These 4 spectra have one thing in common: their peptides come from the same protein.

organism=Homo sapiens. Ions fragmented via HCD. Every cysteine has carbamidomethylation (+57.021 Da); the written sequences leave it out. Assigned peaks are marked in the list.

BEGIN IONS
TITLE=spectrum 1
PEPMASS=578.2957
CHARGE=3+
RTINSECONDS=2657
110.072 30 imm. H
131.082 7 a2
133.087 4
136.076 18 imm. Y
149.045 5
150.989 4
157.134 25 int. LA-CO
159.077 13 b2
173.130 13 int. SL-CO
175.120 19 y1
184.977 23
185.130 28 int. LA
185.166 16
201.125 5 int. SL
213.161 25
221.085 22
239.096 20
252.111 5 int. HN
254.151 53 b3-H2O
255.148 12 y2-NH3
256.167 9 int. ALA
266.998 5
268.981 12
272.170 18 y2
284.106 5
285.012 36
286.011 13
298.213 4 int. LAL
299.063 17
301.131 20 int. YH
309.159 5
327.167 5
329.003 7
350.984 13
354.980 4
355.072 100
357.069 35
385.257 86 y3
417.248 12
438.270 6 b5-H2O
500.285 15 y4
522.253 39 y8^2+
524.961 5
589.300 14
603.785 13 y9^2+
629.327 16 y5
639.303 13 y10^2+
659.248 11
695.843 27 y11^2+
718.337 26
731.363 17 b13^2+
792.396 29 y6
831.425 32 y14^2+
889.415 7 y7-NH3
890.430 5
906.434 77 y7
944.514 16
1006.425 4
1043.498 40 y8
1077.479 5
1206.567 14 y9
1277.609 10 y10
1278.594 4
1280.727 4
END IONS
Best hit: ASLALAYHNYEDLPR (very high)

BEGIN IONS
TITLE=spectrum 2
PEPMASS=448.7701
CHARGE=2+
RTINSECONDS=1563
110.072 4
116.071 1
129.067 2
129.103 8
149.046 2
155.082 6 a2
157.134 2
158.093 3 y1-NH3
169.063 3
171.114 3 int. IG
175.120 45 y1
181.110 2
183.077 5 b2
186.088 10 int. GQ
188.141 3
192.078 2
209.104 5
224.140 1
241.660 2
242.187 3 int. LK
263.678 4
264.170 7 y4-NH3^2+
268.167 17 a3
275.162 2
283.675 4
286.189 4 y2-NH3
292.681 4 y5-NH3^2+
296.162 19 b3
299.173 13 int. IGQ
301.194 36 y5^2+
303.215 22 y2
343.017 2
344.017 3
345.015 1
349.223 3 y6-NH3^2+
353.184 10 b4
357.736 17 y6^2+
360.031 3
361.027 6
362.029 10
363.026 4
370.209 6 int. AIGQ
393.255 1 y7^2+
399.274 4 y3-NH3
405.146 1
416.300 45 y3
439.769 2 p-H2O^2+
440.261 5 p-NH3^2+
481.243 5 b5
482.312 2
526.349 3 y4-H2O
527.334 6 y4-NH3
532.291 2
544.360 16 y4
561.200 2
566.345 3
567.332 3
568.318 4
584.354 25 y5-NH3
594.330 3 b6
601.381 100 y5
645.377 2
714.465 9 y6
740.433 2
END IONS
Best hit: (pyro)-QAIGQLKR (very high)

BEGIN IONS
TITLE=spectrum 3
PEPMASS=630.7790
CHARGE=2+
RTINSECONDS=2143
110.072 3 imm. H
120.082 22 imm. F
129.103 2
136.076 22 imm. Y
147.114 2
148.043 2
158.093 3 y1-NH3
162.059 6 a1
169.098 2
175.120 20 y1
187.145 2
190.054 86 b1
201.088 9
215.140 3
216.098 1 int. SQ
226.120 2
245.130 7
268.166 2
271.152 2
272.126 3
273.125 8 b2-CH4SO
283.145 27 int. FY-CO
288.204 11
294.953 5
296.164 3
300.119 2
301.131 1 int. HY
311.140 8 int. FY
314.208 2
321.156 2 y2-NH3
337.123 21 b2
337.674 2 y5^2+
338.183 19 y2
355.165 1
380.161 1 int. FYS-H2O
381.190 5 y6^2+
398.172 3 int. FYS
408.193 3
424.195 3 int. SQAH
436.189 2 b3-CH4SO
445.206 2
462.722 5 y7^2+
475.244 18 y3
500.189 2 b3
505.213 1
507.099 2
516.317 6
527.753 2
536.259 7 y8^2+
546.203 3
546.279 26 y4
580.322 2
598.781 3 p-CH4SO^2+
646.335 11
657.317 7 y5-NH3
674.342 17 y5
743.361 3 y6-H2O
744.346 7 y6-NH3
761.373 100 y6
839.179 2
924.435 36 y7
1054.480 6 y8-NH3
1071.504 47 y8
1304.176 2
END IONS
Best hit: (ac)-M(ox)FYSQAHYR (very high)

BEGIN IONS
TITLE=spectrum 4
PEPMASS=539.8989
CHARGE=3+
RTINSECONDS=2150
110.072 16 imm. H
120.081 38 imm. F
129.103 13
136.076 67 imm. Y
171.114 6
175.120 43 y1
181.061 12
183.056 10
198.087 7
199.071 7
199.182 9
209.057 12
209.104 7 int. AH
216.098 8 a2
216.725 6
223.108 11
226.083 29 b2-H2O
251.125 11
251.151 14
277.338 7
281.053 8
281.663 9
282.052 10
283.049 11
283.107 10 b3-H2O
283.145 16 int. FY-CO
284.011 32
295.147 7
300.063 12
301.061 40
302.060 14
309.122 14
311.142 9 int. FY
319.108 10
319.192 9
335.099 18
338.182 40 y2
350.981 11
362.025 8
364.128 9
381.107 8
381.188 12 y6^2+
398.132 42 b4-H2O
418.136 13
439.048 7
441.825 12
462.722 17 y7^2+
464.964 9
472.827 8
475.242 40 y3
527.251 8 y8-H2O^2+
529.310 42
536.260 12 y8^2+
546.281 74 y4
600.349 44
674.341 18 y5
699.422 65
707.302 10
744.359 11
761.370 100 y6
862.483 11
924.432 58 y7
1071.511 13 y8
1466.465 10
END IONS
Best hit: ENGDMFYSQAHYR (very high)

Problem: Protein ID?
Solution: Bile acid-CoA:amino acid N-acyltransferase (BAAT, Q14032).

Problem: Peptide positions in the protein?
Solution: ENGDMFYSQAHYR (39-51), MFYSQAHYR (43-51), ASLALAYHNYEDLPR (187-201), QAIGQLKR (339-346).

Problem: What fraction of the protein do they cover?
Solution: 36 of the 418 residues, or 9%.